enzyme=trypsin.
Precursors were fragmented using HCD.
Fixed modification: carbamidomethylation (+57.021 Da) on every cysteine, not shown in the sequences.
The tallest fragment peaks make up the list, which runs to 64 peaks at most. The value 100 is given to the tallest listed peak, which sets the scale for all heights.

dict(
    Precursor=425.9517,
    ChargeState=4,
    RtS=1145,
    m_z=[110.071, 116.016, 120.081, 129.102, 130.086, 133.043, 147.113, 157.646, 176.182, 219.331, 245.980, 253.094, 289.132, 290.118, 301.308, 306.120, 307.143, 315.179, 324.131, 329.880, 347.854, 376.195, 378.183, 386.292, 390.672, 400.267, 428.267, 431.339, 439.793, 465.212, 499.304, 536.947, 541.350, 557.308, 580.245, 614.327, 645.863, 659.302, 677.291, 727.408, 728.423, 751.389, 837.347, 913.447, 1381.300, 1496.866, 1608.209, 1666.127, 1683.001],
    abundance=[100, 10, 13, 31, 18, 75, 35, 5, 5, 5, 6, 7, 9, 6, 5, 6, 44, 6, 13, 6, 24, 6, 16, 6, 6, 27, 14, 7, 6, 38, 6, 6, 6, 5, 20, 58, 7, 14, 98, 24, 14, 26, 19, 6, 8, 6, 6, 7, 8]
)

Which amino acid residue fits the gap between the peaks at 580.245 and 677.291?
Difference 97.046, in line with proline (P) (residue mass 97.053).

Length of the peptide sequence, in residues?
15 residues long.

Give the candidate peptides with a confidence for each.
LGRTIADHCPDSACK
Match confidence: 0.99

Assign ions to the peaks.
147.113 y1, 307.143 y2, 378.183 y3, 465.212 y4, 580.245 y5, 677.291 y6, 428.267 b4, 541.350 b5, 727.408 b7, 129.102 y1-H2O, 130.086 y1-NH3, 289.132 y2-H2O, 290.118 y2-NH3, 400.267 a4, 253.094 int. DH, 315.179 int. GRT, 324.131 int. ADH, 110.071 imm H, 133.043 imm C(cam)

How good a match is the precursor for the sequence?
Compared with the calculated m/z (425.9515), the error amounts to +0.4 ppm.

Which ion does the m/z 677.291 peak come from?
The signal at m/z 677.291 corresponds to y6, namely the last 6 residues (PDSACK), charge 1+.

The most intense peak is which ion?
m/z 110.071 is due to imm H, that is, the immonium ion of histidine.

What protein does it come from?
Catenin alpha-1 (CTNNA1, P35221), residues 759 to 773.